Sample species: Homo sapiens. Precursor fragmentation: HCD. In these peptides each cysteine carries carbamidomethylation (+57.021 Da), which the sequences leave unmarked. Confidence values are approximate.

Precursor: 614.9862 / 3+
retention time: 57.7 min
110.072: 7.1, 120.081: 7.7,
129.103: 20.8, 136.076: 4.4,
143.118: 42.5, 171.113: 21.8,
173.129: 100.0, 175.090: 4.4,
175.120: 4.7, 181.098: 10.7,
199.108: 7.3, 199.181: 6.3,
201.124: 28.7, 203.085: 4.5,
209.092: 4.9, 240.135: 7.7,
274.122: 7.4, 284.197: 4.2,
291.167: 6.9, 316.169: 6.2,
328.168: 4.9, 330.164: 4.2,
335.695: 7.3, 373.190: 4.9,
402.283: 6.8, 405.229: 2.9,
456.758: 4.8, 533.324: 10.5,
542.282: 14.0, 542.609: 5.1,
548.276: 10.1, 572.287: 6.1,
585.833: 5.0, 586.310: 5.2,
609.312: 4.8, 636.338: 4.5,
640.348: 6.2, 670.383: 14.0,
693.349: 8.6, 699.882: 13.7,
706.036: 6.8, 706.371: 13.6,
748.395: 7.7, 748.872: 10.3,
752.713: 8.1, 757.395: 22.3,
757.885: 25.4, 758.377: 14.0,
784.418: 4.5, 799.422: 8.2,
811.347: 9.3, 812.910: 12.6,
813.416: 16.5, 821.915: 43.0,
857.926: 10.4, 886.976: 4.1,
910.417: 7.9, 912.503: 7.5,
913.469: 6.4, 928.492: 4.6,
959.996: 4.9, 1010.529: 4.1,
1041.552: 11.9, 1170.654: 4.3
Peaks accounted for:
y3: 402.28
y4: 533.32
y5: 670.38
y5++: 335.70
y6: 799.42
y7: 912.50
y7++: 456.76
y8: 1041.55
y11++: 699.88
y12++: 757.40
y13++: 821.92
y13+++: 548.28
b2: 201.12
b3: 330.16
y1-H2O: 129.10
y10-H2O++: 640.35
y12-H2O++: 748.40
y13-H2O++: 812.91
a2: 173.13
precursor-NH3+++: 609.31
imm(H): 110.07
y13-H2O++ isotope: 813.42
Putative IDs:
1) SLEDTQKELEHMVRK [0.99]
PTMs: none; Elemental formula: C77H131N23O27S; Calculated monoisotopic mass: 1841.9305 Da; Intensity explained: 51%; Bond coverage: 9 of 14; Protein: D-aminoacyl-tRNA deacylase 1 (DTD1, Q8TEA8); Observed mass: 1841.937 Da; Order not fixed by the main ion series: S1-L2, T5-K7, V13-K15